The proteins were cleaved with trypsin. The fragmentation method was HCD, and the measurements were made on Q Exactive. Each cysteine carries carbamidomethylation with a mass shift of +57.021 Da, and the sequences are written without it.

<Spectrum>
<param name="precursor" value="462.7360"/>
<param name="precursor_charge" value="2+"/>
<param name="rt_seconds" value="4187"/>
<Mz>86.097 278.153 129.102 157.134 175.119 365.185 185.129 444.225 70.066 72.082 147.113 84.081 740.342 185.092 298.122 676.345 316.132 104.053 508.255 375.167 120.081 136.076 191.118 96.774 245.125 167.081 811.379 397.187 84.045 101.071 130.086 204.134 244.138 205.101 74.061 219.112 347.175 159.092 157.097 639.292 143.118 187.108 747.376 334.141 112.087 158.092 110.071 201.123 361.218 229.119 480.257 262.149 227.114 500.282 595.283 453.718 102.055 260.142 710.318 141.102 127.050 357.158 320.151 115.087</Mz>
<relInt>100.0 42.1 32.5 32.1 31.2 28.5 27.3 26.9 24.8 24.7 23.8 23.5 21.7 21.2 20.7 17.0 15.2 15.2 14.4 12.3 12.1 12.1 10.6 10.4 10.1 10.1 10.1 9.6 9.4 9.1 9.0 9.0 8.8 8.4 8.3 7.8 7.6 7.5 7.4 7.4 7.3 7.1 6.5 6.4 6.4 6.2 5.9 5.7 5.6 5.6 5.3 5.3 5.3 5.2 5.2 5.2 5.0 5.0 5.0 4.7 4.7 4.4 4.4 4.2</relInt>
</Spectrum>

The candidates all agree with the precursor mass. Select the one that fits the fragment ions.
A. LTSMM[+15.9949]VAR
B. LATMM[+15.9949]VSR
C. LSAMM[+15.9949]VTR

The answer is B.

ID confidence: 0.95
Assignments: 72.08 is V immonium | 74.06 is T immonium | 86.10 is L/I immonium | 104.05 is M immonium | 112.09 is R-NH3 immonium | 157.13 is a2+ | 158.09 is y1-NH3+ | 175.12 is y1+ | 185.13 is b2+ | 244.14 is y2-H2O+ | 245.13 is y2-NH3+ | 262.15 is y2+ | 316.13 is int(M[+15.9949]VS-H2O) | 320.15 is y5++ | 334.14 is int(M[+15.9949]VS) | 361.22 is y3+ | 397.19 is y7-H2O++ | 508.26 is y4+ | 639.29 is y5+ | 676.35 is y6-CH4SO+ | 740.34 is y6+ | 747.38 is y7-CH4SO+ | 811.38 is y7+